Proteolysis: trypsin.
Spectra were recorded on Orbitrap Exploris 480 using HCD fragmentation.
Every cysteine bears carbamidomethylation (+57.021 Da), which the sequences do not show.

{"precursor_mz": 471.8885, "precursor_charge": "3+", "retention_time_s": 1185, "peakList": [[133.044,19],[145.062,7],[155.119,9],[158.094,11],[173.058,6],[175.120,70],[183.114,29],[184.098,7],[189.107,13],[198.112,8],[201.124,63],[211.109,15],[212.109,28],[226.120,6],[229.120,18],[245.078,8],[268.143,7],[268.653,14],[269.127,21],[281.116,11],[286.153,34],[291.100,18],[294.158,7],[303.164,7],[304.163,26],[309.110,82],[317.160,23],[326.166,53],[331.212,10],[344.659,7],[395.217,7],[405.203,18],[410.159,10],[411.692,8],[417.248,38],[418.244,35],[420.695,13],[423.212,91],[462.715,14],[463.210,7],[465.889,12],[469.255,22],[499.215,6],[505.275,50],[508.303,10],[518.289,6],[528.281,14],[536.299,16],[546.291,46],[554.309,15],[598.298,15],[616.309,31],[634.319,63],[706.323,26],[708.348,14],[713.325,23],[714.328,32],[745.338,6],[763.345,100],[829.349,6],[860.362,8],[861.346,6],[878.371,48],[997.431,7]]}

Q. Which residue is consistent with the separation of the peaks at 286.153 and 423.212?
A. The step is 137.059; histidine (H) has residue mass 137.059 and matches it.

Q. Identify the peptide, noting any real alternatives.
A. ERHLN(deam)GCEIER
Estimated confidence: very strong, 99%

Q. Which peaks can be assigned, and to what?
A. Imm-C(cam) at 133.044, internal-N(deam)G-CO at 145.062, y(1)-NH3 at 158.094, internal-N(deam)G at 173.058, y(1) at 175.120, internal-LN(deam)-CO at 201.124, b(3) 2+ at 212.109, internal-LN(deam) at 229.120, b(2)-H2O at 268.143, b(4) 2+ at 268.653, b(2)-NH3 at 269.127, b(2) at 286.153, y(2) at 304.163, b(5)-H2O 2+ at 317.160, b(5) 2+ at 326.166, y(5)-H2O 2+ at 344.659, a(3) at 395.217, b(3)-H2O at 405.203, y(3) at 417.248, b(3) at 423.212, precursor-H2O 3+ at 465.889, b(8) 2+ at 499.215, a(4) at 508.303, b(4)-H2O at 518.289, y(4)-H2O at 528.281, b(4) at 536.299, y(4) at 546.291, y(5) at 706.323, b(6) at 708.348, y(6)-H2O at 745.338, y(6) at 763.345, y(7)-H2O at 860.362, y(7)-NH3 at 861.346, y(7) at 878.371

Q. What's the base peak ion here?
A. That's y(6) at m/z 763.345, in other words the last 6 residues (GCEIER), charge 1+.

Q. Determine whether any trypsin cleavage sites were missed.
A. 1, on the C-terminal side of R2.